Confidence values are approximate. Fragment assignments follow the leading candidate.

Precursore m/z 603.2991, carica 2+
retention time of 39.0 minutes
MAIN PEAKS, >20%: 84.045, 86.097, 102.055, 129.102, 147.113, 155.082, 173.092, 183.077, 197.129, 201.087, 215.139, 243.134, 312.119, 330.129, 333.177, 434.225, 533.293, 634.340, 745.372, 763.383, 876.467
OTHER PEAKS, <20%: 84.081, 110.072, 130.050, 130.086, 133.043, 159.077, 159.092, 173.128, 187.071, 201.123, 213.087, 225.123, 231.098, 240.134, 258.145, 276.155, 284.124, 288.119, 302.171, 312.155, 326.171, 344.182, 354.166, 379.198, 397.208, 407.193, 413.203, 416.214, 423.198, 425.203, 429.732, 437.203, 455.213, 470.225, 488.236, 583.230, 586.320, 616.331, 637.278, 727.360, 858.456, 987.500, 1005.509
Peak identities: y_1 +K (147.113); y_2 +E (276.155); y_3 +G (333.177); y_4 +T (434.225); y_5 +V (533.293); y_6 +T (634.340); y_7 +E (763.383); y_8 +L (876.467); y_9 +E (1005.509); b_2 +EA (201.087); b_3 +E (330.129); y_1-H2O (129.102); y_1-NH3 (130.086); y_2-H2O (258.145); y_4-H2O (416.214); y_6-H2O (616.331); y_7-H2O (745.372); y_8-H2O (858.456); y_8-H2O 2+ (429.732); y_9-H2O (987.500); b_2-H2O (183.077); b_3-H2O (312.119); b_4-H2O (425.203); a_1 (102.055); a_2 (173.092); int. TG (159.077); int. TV-CO (173.128); int. GE (187.071); int. TV (201.123); int. ET-H2O (213.087); int. EL-CO (215.139); int. EL-H2O (225.123); int. ET (231.098); int. EL (243.134); int. TGE (288.119); int. TVT (302.171); int. LET-H2O (326.171); int. LET (344.182); E-H2O immonium (84.045); K-NH3 immonium (84.081); L/I immonium (86.097)
Likeliest peptide: EAELETVTGEK - 99%
Mass error: +1.1 ppm; Explained intensity: 84%; Observed mass: 1204.584 Da

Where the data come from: The sample originates from Dicentrarchus labrax. Experimental condition: material: liver; time: 85 days of feeding. Digestion was done with trypsin. Run on Q Exactive.